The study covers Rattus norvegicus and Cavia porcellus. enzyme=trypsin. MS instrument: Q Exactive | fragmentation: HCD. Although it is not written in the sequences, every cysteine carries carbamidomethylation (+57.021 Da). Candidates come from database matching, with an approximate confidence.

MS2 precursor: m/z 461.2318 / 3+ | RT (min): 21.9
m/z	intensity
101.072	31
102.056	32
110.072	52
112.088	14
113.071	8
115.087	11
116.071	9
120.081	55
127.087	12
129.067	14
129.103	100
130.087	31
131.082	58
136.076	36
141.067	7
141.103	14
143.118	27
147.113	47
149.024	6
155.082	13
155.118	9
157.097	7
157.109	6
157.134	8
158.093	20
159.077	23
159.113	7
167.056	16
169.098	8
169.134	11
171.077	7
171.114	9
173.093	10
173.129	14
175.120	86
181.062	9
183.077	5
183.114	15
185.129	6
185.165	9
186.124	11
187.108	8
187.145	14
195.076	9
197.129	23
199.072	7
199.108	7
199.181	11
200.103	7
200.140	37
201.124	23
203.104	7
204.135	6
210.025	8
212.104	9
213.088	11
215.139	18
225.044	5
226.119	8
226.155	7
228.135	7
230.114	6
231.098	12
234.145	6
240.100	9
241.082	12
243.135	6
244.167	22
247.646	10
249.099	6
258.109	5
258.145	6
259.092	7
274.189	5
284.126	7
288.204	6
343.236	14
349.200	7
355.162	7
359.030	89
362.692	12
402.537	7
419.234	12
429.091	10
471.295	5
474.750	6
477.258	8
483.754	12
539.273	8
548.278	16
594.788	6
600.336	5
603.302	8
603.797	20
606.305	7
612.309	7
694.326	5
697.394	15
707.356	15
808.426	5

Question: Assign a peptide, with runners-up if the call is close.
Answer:
  SAQEEITEYRR | 99%

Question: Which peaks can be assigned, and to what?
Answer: 175.12 = y1, 247.65 = y3^2, 362.69 = y5^2, 419.23 = y6^2, 483.75 = y7^2, 548.28 = y8^2, 612.31 = y9^2, 159.08 = b2, 157.11 = y1-H2O, 158.09 = y1-NH3, 477.26 = y3-NH3, 606.31 = y4-NH3, 707.36 = y5-NH3, 474.75 = y7-H2O^2, 539.27 = y8-H2O^2, 603.30 = y9-H2O^2, 603.80 = y9-NH3^2, 141.07 = b2-H2O, 131.08 = a2, 101.07 = Imm-Q, 102.06 = Imm-E, 112.09 = Imm-R-NH3, 136.08 = Imm-Y

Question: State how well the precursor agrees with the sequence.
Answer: Calculation gives m/z 461.2284, hence an error of +7.4 ppm.

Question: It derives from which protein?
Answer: Neurofilament heavy polypeptide (Nefh, P16884, Rattus norvegicus), residues 309 to 319; the same sequence is also encoded elsewhere (other genes: 1).

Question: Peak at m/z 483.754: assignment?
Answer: The identity of the m/z 483.754 peak is y7^2: the last 7 residues (EITEYRR), charge 2+.